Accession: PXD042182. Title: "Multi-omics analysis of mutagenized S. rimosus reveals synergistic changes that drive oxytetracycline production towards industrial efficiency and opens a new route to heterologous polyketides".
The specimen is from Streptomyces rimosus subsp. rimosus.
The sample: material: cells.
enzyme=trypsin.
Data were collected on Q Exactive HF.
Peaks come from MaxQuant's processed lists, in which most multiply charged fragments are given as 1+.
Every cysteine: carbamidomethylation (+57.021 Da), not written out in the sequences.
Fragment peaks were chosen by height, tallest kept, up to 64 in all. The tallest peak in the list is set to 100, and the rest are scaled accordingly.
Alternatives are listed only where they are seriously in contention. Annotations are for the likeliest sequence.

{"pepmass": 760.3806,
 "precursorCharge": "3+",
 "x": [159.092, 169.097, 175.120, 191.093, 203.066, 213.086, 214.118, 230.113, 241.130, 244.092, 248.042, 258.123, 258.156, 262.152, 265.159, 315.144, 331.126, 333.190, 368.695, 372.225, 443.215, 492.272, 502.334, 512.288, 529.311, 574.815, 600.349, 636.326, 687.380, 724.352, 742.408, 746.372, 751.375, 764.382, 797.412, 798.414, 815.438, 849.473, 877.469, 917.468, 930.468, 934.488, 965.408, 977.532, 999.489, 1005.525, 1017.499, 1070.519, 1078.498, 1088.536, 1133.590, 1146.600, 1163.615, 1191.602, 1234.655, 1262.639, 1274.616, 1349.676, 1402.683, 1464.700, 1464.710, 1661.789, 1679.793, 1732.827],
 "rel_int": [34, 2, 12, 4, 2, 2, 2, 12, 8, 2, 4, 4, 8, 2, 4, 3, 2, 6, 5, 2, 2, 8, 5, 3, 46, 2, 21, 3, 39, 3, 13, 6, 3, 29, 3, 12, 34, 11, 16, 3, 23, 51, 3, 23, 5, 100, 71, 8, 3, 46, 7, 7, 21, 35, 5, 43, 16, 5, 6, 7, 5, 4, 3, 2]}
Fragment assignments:
| m/z | ion |
|---|---|
| 175.120 | y(1) +R |
| 262.152 | y(2) +S |
| 333.190 | y(3) +A |
| 529.311 | y(5) +PV |
| 265.159 | y(5)++ |
| 600.349 | y(6) +A |
| 687.380 | y(7) +S |
| 815.438 | y(8) +Q |
| 930.468 | y(9) +D |
| 1017.499 | y(10) +S |
| 1088.536 | y(11) +A |
| 1274.616 | y(12) +W |
| 1402.683 | y(14) +GA |
| 258.156 | b(2) +TR |
| 492.272 | b(4) +PH |
| 636.326 | b(6) +GS |
| 764.382 | b(7) +Q |
| 877.469 | b(8) +L |
| 934.488 | b(9) +G |
| 1005.525 | b(10) +A |
| 1191.602 | b(11) +W |
| 1262.639 | b(12) +A |
| 1349.676 | b(13) +S |
| 1464.700 | b(14) +D |
| 1679.793 | b(16) +QS |
| 512.288 | y(5)-NH3 |
| 798.414 | y(8)-NH3 |
| 999.489 | y(10)-H2O |
| 1070.519 | y(11)-H2O |
| 241.130 | b(2)-NH3 |
| 746.372 | b(7)-H2O |
| 917.468 | b(9)-NH3 |
| 1661.789 | b(16)-H2O |
| 1732.827 | b(17)-H2O |
| 849.473 | a(8) |
| 977.532 | a(10) |
| 1163.615 | a(11) |
| 1234.655 | a(12) |
| 169.097 | int(AP) |
| 203.066 | int(SD) |
| 244.092 | int(DQ) |
| 258.123 | int(AW) |
| 315.144 | int(GAW) |
| 331.126 | int(SDQ) |
| 159.092 | imm W |
First choice: TRPHGSQLGAWASDQSAPVASR
Match confidence: firm, 99%
Modified residues: none
Mass error: -0.1 ppm
Backbone bonds with an ion: 17 of 21
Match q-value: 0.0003
Protein match: Pyridoxine/pyridoxamine 5'-phosphate oxidase (pdxH1, A0ABY3Z0I4)
Residues: 142-163
Species: Streptomyces rimosus
Measured neutral mass: 2278.120 Da
Order not fixed by the main ion series: T1-R2, P3-H4, G5-S6, P18-V19